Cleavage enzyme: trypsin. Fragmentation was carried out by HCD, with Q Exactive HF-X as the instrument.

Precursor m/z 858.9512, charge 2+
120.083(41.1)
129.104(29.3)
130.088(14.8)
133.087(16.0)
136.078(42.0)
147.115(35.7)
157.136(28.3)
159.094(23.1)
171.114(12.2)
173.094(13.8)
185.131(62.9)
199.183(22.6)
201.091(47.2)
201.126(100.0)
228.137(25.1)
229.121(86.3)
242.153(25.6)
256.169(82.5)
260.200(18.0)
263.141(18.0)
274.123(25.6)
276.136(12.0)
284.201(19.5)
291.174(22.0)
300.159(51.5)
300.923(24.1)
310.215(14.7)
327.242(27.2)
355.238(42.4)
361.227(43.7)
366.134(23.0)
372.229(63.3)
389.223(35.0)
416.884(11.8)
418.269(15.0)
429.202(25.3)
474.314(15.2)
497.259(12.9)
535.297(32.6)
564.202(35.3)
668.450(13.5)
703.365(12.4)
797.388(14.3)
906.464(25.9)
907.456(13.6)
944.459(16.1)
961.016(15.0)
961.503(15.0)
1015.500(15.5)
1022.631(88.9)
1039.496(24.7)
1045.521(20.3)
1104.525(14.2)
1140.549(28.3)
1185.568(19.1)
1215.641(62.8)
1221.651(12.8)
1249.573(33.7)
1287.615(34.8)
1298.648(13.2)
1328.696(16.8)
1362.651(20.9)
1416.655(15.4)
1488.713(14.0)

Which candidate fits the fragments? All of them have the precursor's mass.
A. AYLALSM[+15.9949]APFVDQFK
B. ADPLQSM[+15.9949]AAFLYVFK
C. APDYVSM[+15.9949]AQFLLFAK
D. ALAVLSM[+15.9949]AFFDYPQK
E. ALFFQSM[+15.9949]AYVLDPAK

D, which is ALAVLSM[+15.9949]AFFDYPQK. Compare the matched b and y ions: 3 for A, 1 for B, 1 for C, 11 for D and 2 for E.

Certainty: almost certain
Interpreted peaks: b3 at 256.169; y3 at 372.229; b2 at 185.131; b4 at 355.238; imm Y at 136.078; imm F at 120.083; y1 at 147.115; y10 at 1249.573; y4 at 535.297; y1-H2O at 129.104; a2 at 157.136; a4 at 327.242; y11 at 1362.651; internal-LAV at 284.201; y10-CH4SO at 1185.568; y7 at 944.459; y8 at 1015.500; y1-NH3 at 130.088; y6 at 797.388; y11-CH4SO at 1298.648